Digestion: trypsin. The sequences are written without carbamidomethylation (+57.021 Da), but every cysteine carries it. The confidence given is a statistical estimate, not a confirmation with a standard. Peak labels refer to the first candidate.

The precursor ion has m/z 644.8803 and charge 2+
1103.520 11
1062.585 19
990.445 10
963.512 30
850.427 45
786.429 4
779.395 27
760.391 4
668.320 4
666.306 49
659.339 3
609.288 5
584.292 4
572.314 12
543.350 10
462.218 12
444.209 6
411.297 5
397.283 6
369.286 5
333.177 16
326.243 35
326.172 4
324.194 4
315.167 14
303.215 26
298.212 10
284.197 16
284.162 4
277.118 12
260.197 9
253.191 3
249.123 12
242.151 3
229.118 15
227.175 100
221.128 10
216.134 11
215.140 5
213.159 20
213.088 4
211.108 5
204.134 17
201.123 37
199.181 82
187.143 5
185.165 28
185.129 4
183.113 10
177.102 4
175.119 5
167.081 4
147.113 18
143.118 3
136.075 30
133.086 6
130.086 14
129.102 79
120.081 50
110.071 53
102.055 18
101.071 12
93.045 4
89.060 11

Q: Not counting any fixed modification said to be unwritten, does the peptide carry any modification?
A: No modifications to list.

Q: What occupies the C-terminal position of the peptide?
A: Residue: lysine (K).

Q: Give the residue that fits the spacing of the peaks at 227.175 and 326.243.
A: Measured gap 99.068 versus residue mass 99.068: a match to valine (V).

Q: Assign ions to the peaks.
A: 102.055 is imm E, 120.081 is imm F, 129.102 is y1-18, 130.086 is y1-17, 147.113 is y1, 185.129 is internal-LA, 185.165 is internal-LV-28, 199.181 is a2, 204.134 is y2, 213.159 is internal-LV, 227.175 is b2, 242.151 is internal-AIG, 249.123 is internal-FE-28, 277.118 is internal-FE, 284.197 is internal-VLA, 298.212 is internal-LAI, 315.167 is y3-18, 326.243 is b3, 333.177 is y3, 397.283 is internal-LVLA, 444.209 is y4-18, 462.218 is y4, 609.288 is y5, 666.306 is y6, 779.395 is y7, 850.427 is y8, 963.512 is y9, 1062.585 is y10

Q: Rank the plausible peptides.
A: LLVLAIGFEEGK (high)

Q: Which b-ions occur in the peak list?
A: b2 and b3.

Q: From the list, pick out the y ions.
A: y1, y2, y3, y4, y5, y6, y7, y8, y9 and y10.